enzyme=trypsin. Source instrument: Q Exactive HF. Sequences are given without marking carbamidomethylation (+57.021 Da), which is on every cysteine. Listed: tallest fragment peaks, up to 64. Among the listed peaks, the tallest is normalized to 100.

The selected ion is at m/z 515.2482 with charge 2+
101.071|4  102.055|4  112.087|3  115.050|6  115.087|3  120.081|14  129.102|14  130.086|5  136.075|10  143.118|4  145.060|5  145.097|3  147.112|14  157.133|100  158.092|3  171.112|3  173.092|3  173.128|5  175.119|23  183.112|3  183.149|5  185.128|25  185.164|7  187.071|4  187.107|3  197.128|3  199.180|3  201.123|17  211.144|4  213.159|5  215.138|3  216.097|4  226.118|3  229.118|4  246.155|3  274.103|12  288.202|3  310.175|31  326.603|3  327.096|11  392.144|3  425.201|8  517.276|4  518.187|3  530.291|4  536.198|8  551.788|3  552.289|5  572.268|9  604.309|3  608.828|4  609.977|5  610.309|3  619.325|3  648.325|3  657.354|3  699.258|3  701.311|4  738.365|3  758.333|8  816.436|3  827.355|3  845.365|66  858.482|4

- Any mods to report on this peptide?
  No modification to report.

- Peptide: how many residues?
  It contains 9 residues.

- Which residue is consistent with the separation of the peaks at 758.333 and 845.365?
  Gap: 87.032 | Match: serine (S) | Residue mass: 87.032

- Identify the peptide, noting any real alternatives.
  AISGEFDYK
Posterior probability: 0.99

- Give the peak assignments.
  - 147.112: y1+ +K
- 310.175: y2+ +Y
- 425.201: y3+ +D
- 572.268: y4+ +F
- 701.311: y5+ +E
- 758.333: y6+ +G
- 845.365: y7+ +S
- 185.128: b2+ +AI
- 129.102: y1-H2O+
- 130.086: y1-NH3+
- 827.355: y7-H2O+
- 157.133: a2+
- 145.060: int(SG)
- 173.128: int(IS-CO)
- 183.112: int(IS-H2O)
- 187.071: int(GE)
- 201.123: int(IS)
- 274.103: int(SGE)
- 392.144: int(EFD)
- 102.055: imm. E
- 120.081: imm. F
- 136.075: imm. Y

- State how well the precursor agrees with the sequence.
  The expected m/z is 515.2480, making the error +0.4 ppm.